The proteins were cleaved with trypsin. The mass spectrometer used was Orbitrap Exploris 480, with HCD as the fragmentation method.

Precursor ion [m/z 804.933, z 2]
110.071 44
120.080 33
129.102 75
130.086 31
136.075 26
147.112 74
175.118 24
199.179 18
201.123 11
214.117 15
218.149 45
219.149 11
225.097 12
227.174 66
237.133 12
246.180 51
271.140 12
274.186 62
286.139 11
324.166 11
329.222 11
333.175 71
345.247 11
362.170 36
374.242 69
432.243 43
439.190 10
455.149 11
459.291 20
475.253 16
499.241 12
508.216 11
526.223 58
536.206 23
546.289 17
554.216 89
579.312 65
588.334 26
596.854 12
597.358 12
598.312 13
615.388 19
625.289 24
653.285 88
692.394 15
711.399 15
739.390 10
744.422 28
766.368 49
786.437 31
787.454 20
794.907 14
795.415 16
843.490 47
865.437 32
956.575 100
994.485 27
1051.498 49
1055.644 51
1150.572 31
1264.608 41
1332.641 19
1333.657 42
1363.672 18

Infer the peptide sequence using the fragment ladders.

The precursor at m/z 804.933 with charge 2+ has a neutral mass of 1607.851 Da.

The y series goes from the C-terminus, and its starting value is water plus a proton (19.018):
y1 147.112: +128.094 = K
y2 246.180: +99.068 = V
y3 345.247: +99.067 = V
y4 459.291: +114.044 = N
y? 615.388: +156.097 = possibly R, or G + V
y? 744.422: +129.034 = E
y? 843.490: +99.068 = V
y? 956.575: +113.085 = L/I
y? 1055.644: +99.069 = V
Subtracting the last y ion from MH+: 553.21 = residues left unassigned

The b ions, taken from the N-terminus, build up from a proton (1.007):
b? 554.216: +553.209 = residues left unassigned
b? 653.285: +99.069 = V
b? 766.368: +113.083 = L/I
b? 865.437: +99.069 = V
b? 994.485: +129.048 = E
b? 1051.498: +57.013 = G
b? 1150.572: +99.074 = V
b? 1264.608: +114.036 = N
b? 1363.672: +99.064 = V
Remaining mass between the last b ion and MH+ - H2O: 227.18 = possibly K + V

Sequence with mass gaps: <gap 553.209>VLVEGVNVVK. Any L could be I.

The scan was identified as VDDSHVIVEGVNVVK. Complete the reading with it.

553.209 Da is VDDSH, whose residues add up to 553.213.
The whole peptide comes to 1607.852 Da, against 1607.851 measured.

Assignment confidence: 0.99
Marked peaks: [(110.071, "Imm-H"), (129.102, "y1-H2O"), (130.086, "y1-NH3"), (147.112, "y1"), (214.117, "int(VN)"), (225.097, "int(SH)"), (237.133, "int(HV)"), (246.180, "y2"), (271.140, "int(GVN)"), (286.139, "int(VEG)"), (324.166, "int(SHV)"), (345.247, "y3"), (439.190, "int(DSHV)"), (455.149, "int(DDSH)"), (459.291, "y4"), (526.223, "a5"), (536.206, "b5-H2O"), (554.216, "b5"), (588.334, "y11-NH3^2"), (596.854, "y11^2"), (597.358, "y11^2 13C"), (615.388, "y6"), (625.289, "a6"), (653.285, "b6"), (744.422, "y7"), (766.368, "b7"), (843.490, "y8"), (865.437, "b8"), (956.575, "y9"), (994.485, "b9"), (1051.498, "b10"), (1055.644, "y10"), (1150.572, "b11"), (1264.608, "b12"), (1363.672, "b13")]